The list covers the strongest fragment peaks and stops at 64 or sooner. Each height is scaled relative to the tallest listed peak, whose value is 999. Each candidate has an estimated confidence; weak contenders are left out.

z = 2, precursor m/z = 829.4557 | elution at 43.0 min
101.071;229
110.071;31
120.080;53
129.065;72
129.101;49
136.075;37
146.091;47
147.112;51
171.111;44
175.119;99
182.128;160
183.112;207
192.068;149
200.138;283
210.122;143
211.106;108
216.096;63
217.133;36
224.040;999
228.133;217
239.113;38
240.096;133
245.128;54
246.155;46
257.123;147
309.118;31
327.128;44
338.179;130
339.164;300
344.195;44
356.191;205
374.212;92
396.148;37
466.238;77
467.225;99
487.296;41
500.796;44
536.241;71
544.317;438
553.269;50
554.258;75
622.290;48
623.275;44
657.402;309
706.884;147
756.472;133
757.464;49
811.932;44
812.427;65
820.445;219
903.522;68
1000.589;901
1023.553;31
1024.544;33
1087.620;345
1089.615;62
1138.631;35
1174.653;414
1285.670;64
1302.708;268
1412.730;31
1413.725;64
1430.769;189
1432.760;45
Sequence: QVQQSSPFVIGLQAR, probability 99%
Modifications: none
Calculated mass: 1656.8948 Da
Explained intensity: 68%
Backbone bonds with an ion: 12 of 14
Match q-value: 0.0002
Measured neutral mass: 1656.897 Da
Residues whose order the peaks leave open: Q1-V2, P7-F8
Annotated peaks:
- a1, 101.071
- imm. F, 120.080
- IG internal, 171.111
- y1, 175.119
- a2, 200.138
- b2-H2O, 210.122
- b2-NH3, 211.106
- QS internal, 216.096
- PF-CO internal, 217.133
- b2, 228.133
- PF internal, 245.128
- y2, 246.155
- QQ internal, 257.123
- b3-H2O, 338.179
- b3-NH3, 339.164
- PFV internal, 344.195
- b3, 356.191
- y3, 374.212
- b4-H2O, 466.238
- b4-NH3, 467.225
- y4, 487.296
- y9^2, 500.796
- y5, 544.317
- b5-H2O, 553.269
- b5-NH3, 554.258
- y6, 657.402
- y13-H2O^2, 706.884
- y7, 756.472
- precursor-H2O^2, 820.445
- y9, 1000.589
- y10, 1087.620
- y11, 1174.653
- y12, 1302.708
- y13, 1430.769

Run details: Digest: trypsin. These spectra were measured on Q Exactive HF.